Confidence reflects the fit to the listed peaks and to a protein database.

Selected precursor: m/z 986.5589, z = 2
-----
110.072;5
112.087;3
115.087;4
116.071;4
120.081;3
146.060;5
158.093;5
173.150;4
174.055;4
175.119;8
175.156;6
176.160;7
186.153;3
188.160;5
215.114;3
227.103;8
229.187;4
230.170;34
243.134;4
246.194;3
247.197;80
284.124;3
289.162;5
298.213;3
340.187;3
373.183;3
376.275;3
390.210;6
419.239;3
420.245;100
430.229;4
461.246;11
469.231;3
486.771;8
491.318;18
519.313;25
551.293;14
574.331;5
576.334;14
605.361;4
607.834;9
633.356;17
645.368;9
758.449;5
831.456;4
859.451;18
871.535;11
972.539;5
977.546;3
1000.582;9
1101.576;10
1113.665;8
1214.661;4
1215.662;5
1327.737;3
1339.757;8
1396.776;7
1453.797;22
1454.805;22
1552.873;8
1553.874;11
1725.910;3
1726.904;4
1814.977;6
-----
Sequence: (tmt)-W(kyn)VGGPEIELIAIATGGR
Match confidence: 0.90
Competing matches: none found
Modifications: a TMT 6/10/11-plex tag on the N-terminus and oxidation to kynurenine on W1; Monoisotopic mass: 1971.0992 Da; Precursor mass error: +2.0 ppm; From protein: T-complex protein 1 subunit epsilon (Cct5, P80316); Protein positions: 324-340; Taxon: Mus musculus; Precursor neutral mass: 1971.103 Da; Residues whose order the peaks leave open: P5-E6
Fragment annotation: {"y1": 175.119, "y3": 289.162, "y4": 390.210, "y5": 461.246, "y6": 574.331, "y7": 645.368, "y8": 758.449, "y9": 871.535, "y10": 1000.582, "y11": 1113.665, "y13": 1339.757, "y14": 1396.776, "y15": 1453.797, "y16": 1552.873, "b1": 420.245, "b2": 519.313, "b3": 576.334, "b4": 633.356, "b6": 859.451, "b7": 972.539, "b8": 1101.576, "b9": 1214.661, "b10": 1327.737, "y1-17": 158.093, "y2-17": 215.114, "y4-17": 373.183, "a2": 491.318, "a4": 605.361, "a6": 831.456, "precursor-18^2": 977.546, "int. PE": 227.103, "int. EI": 243.134, "int. GPE": 284.124, "int. LIA": 298.213, "int. PEI": 340.187, "int. PEIE": 469.231, "imm(R-17)": 112.087, "intact tag": 230.170, "b9+i": 1215.662, "y15+i": 1454.805, "y16+i": 1553.874}

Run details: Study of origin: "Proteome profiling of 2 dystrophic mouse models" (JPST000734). Taxonomy: Mus musculus. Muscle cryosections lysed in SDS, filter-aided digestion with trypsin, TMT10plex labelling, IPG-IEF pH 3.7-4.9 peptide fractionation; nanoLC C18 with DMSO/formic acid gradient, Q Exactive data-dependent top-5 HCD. The sample: strain: C57BL/6 background; material: tibialis anterior muscle; health: mixed: healthy and Duchenne muscular dystrophy models; multiplexed genotypes: wild type, mdx, mdx52 (3 mice each); fraction: IEF fraction 52. Proteins were cut into peptides with trypsin. Acquired on Q Exactive with HCD.